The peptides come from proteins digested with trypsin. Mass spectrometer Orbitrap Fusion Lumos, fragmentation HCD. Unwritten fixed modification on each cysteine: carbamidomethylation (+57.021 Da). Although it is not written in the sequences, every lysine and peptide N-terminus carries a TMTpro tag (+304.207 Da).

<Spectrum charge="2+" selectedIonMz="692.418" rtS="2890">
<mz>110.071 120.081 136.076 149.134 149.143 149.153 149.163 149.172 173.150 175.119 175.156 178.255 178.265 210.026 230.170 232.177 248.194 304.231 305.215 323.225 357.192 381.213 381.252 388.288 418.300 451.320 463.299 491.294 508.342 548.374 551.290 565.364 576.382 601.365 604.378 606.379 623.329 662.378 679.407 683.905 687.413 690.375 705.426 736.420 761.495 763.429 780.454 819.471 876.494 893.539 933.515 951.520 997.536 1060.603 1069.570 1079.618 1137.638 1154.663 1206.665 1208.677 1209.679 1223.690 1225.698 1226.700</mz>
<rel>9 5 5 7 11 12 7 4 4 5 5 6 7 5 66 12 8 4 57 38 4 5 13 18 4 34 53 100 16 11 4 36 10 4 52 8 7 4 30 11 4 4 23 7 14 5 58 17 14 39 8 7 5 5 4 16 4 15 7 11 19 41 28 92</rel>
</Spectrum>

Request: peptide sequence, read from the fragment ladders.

The neutral mass of the precursor (m/z 692.418, 2+) is 1382.821 Da.

The y-ion series, read from the C-terminus, with a start of 19.018 (water plus a proton):
y1 451.320: +432.302 = K(+304.21)
y2 508.342: +57.022 = G
y3 565.364: +57.022 = G
y4 679.407: +114.043 = N
y5 780.454: +101.047 = T
y6 893.539: +113.085 = L/I
From the end of the y ladder to the whole peptide (MH+): 490.29 = W with the terminal +304.21

Here is the b series, read from the N-terminus and starting from a proton (1.007):
b1 491.294: +490.287 = W with the terminal +304.21
b2 604.378: +113.084 = L/I
b3 705.426: +101.048 = T
b4 819.471: +114.045 = N
b5 876.494: +57.023 = G
b6 933.515: +57.021 = G
The whole peptide (MH+ - H2O) lies 432.30 above the last b ion, matching K(+304.21)

The peptide that matches is WITNGGK, with a calculated mass of 1382.817 Da. The ladders do not distinguish L from I.

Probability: 99%
Marked peaks:
- 305.215: intact tag
- 451.320: y1
- 463.299: a1
- 491.294: b1
- 508.342: y2
- 565.364: y3
- 576.382: a2
- 604.378: b2
- 662.378: y4-17
- 679.407: y4
- 683.905: precursor-17^2
- 687.413: b3-18
- 705.426: b3
- 763.429: y5-17
- 780.454: y5
- 819.471: b4
- 876.494: b5
- 893.539: y6
- 933.515: b6